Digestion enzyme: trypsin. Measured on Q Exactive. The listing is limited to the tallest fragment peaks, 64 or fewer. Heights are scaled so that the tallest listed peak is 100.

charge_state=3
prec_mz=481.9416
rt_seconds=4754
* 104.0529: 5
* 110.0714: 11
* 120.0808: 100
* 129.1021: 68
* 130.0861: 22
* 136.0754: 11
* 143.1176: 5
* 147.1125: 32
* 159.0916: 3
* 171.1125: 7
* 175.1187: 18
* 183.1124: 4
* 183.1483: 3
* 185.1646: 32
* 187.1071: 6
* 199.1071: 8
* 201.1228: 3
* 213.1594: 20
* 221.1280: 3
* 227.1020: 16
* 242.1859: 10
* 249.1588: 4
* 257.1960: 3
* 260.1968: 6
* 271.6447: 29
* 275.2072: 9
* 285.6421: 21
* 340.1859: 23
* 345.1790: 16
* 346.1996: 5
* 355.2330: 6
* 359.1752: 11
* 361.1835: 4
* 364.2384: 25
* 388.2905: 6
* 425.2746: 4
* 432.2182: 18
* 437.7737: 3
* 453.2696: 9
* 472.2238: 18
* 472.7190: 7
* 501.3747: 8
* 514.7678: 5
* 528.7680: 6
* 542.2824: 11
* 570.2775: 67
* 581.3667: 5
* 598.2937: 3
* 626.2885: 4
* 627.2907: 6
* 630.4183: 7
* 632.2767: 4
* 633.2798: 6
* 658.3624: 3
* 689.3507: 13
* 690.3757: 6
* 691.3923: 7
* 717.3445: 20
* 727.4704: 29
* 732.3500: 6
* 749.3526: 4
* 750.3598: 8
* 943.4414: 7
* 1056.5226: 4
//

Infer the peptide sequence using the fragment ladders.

With a charge of 3+, the precursor at m/z 481.9416 amounts to 1442.803 Da as a neutral molecule.

y-ion series, C-terminus onward, starting at 19.018 (water plus a proton):
y1 147.1125: +128.0947 = K
y2 275.2072: +128.0947 = K
y3 388.2905: +113.0833 = L/I
y4 501.3747: +113.0842 = L/I
y5 630.4183: +129.0436 = E
y6 727.4704: +97.0521 = P
Delta mass, final y ion to intact peptide (MH+): 716.34 = an unresolved gap

b series, N-terminal end first, starting from the mass of a proton (1.007):
b? 570.2775: +569.2702 = an unresolved gap
b? 717.3445: +147.0670 = F
b? 943.4414: +226.0969 = a gap (could be E + P, in either order)
b? 1056.5226: +113.0812 = L/I
What remains between the final b ion and the whole peptide (MH+, less water)? 369.28 = an unresolved gap

Reading, N- to C-terminus: [569.2702]FPELLKK (unresolved stretches are given as masses). Read L as L or I.

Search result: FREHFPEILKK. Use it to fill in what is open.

FREH accounts for the 569.2702 gap (calc. 569.271).
Peptide mass: 1442.803 Da (calculated).

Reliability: very high, 99%
Fragment matches: 147.11 is y1 | 275.21 is y2 | 388.29 is y3 | 501.37 is y4 | 630.42 is y5 | 727.47 is y6 | 364.24 is y6++ | 437.77 is y7++ | 570.28 is b4 | 285.64 is b4++ | 717.34 is b5 | 359.18 is b5++ | 943.44 is b7 | 472.22 is b7++ | 1056.52 is b8 | 528.77 is b8++ | 129.10 is y1-H2O | 130.09 is y1-NH3 | 257.20 is y2-H2O | 355.23 is y6-H2O++ | 542.28 is a4 | 689.35 is a5 | 199.11 is internal-PE-CO | 227.10 is internal-PE | 242.19 is internal-LK | 340.19 is internal-PEI | 453.27 is internal-PEIL | 581.37 is internal-PEILK | 110.07 is Imm-H | 120.08 is Imm-F